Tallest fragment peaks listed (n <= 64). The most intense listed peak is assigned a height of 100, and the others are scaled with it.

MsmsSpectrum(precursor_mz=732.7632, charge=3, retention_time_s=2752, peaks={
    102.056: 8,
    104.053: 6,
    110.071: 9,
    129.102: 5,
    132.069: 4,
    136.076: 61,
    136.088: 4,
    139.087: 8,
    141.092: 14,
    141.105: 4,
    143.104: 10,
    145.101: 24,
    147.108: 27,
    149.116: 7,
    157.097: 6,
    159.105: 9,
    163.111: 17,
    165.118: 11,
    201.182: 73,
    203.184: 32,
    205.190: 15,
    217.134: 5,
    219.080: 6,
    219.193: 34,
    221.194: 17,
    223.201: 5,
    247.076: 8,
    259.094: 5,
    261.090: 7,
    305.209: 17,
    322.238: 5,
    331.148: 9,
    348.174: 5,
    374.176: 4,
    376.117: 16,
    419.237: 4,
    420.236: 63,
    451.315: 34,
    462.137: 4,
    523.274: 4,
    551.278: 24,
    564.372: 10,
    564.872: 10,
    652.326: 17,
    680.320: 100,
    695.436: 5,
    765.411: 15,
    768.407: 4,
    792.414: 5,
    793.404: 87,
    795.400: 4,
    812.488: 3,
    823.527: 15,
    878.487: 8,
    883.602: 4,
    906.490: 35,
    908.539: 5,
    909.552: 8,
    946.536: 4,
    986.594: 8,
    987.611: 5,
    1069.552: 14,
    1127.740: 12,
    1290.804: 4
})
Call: (itraq8)-DMELIYPFK(itraq8)K(itraq8) [confident, 99%]
PTMs: an iTRAQ 8-plex tag on the N-terminus, an iTRAQ 8-plex tag on K9 and an iTRAQ 8-plex tag on K10
Bond coverage: 8 of 9
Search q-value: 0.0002
Observed mass: 2195.268 Da
Residues whose order the peaks leave open: P7-F8
Peak annotations: 102.056: imm. E, 104.053: imm. M, 136.076: imm. Y, 261.090: int. ME, 374.176: int. MEL, 420.236: b1, 451.315: y1, 551.278: b2, 564.372: y4(2+), 564.872: y4(2+)+i, 652.326: a3, 680.320: b3, 765.411: a4, 793.404: b4, 878.487: a5, 883.602: y2, 906.490: b5, 1069.552: b6, 1127.740: y4, 1290.804: y5

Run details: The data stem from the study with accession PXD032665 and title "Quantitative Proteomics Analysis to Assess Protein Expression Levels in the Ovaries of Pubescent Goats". This one is from Capra hircus. The sample: strain: Anhui white goat; material: ovary; itraq mix: prepubertal and pubertal ovaries. The enzyme used for digestion was trypsin. The instrument was Q Exactive HF.